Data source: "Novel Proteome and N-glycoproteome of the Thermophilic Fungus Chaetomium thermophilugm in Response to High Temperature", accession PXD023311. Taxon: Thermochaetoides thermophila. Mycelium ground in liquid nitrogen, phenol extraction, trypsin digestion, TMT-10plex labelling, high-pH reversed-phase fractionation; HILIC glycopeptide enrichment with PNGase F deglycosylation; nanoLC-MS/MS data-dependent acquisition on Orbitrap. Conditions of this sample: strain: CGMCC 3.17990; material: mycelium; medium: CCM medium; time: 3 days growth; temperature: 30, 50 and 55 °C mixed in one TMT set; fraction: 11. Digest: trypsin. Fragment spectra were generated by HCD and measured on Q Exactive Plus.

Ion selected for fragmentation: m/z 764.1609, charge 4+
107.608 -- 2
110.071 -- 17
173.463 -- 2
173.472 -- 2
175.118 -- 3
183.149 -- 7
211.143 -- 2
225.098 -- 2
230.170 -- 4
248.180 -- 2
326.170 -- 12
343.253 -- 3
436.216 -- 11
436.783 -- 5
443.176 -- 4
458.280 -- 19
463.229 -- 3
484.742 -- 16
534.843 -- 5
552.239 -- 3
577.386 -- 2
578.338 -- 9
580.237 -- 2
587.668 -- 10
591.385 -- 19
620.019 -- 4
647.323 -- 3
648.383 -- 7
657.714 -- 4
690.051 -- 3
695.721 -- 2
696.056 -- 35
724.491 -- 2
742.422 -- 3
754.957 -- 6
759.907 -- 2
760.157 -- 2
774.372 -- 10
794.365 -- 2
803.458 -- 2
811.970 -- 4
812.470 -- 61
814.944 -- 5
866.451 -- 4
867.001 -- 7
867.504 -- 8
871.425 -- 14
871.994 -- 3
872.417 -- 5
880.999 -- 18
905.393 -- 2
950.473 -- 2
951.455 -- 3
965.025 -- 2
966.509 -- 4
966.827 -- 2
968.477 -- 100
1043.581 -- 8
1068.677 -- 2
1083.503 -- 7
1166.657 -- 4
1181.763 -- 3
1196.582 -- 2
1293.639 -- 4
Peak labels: y1 175.118, y7 774.372, y8 871.425, y8++ 436.216, y9 968.477, y9++ 484.742, y10 1083.503, y11 1196.582, y12 1293.639, y12++ 647.323, b1 343.253, b2 458.280, b4++ 436.783, b6 1068.677, b6++ 534.843, b7 1181.763, b7++ 591.385, b10++ 754.957, b11++ 812.470, b12++ 880.999, b12+++ 587.668, b13+++ 620.019, b14+++ 657.714, b15++ 1043.581, b15+++ 696.056, y9-H2O 950.473, y9-NH3 951.455, b11-H2O++ 803.458, b12-H2O++ 871.994, p-NH3++++ 759.907, int(LP-CO) 183.149, int(LP) 211.143, int(PID) 326.170, int(PTED) 443.176, int(DHPI) 463.229, int(PTEDH) 580.237, immonium H 110.071, whole tag 230.170, p-NH3++++ 13C 760.157
What it could be:
* [+229.1629]-LN[+0.9840]GK[+229.1629]PVLPTEDHPIDPPPNTSAER, probability 99%
Mods: a TMT 6/10/11-plex tag on the N-terminus, deamidation on N2 and a TMT 6/10/11-plex tag on K4; Formula: C129[13C]8H219N33[15N]2O43; Precursor mass error: -2.9 ppm; Intensity explained: 83%; Protein match: Nuclear protein localization protein 4 (CTHT_0009420, G0S0B4); Residues: 105-128; Species: Chaetomium thermophilum; Precursor neutral mass: 3052.614 Da; Order not shown by the fragments: G3-K4, P5-V6, P8-E10, P18-E23